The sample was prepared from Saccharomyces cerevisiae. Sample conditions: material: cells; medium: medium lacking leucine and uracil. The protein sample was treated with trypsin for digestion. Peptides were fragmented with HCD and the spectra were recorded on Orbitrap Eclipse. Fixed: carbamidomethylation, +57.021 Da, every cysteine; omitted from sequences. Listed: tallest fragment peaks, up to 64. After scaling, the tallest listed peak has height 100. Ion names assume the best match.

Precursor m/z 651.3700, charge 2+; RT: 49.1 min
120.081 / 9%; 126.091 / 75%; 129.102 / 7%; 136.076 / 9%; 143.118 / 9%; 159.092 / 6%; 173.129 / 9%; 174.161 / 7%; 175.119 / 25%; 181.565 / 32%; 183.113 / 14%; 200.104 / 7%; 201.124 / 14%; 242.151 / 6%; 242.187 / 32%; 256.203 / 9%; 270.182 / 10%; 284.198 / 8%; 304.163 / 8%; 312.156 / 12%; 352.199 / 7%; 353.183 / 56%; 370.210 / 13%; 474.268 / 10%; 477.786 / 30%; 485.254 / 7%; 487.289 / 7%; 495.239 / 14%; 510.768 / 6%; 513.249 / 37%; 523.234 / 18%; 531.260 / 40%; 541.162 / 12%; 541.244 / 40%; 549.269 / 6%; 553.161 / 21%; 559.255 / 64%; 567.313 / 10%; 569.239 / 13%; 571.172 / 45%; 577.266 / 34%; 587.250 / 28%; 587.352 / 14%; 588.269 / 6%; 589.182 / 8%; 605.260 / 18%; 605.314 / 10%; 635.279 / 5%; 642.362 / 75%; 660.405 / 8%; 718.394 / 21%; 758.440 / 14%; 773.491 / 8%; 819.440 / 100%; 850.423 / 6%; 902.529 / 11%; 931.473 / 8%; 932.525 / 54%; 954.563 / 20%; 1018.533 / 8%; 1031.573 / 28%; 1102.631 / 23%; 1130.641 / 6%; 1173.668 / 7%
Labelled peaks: 126.091 immonium K(ac)-NH3 | 143.118 immonium K(ac) | 175.119 y(1) | 200.104 b(2) | 304.163 y(2) | 352.199 b(3)-H2O | 353.183 b(3)-NH3 | 370.210 b(3) | 474.268 y(3) | 567.313 b(5)-NH3 | 587.352 y(4) | 642.362 p-H2O²⁺ | 718.394 y(5) | 819.440 y(6) | 932.525 y(7) | 1102.631 y(8) | 1173.668 y(9)
Top candidate: QAK[+42.0106]ITMLK[+42.0106]ER
Match confidence: 90%
Molecular formula: C56H100N16O17S
Bonds covered: 9 of 9
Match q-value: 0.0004
Source protein: rRNA-processing protein CGR1 (CGR1, P53188)
Protein positions: 73-82
Taxon: Saccharomyces cerevisiae